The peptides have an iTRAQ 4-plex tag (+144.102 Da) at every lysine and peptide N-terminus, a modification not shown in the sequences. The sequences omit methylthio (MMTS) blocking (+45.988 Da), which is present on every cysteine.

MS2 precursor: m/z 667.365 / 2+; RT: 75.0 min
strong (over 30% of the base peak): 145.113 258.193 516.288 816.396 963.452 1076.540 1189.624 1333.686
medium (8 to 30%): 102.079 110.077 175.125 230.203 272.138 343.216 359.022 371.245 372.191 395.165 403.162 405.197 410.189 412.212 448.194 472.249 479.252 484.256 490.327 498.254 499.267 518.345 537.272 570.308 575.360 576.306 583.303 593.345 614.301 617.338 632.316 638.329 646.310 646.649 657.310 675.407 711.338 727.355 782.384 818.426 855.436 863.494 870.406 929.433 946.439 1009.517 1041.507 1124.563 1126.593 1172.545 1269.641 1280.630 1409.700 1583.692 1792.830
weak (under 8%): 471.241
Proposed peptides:
1. LLFGQDQVNR (99%)
Elemental formula: C56[13C]3H96N17[15N]O17 | Cleavages seen: 5 of 9 | Residues whose order the peaks leave open: Q5-D6, Q7-R10
Peak labels: 258.193 is b1; 272.138 is y2-NH3; 499.267 is y4-NH3; 516.288 is y4; 518.345 is b3; 575.360 is b4; 816.396 is y7; 946.439 is y8-NH3; 963.452 is y8; 1076.540 is y9

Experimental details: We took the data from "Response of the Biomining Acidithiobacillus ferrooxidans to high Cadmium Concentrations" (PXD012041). Species: Acidithiobacillus ferrooxidans ATCC 53993. Experimental condition: strain: ATCC 53993; material: cells; itraq mix: control (114), adapted to 100 mM CdSO4 (115), 60 min shock in 75 mM CdSO4 (116). Proteins were cut into peptides with trypsin. Instrument for these spectra: TripleTOF 5600.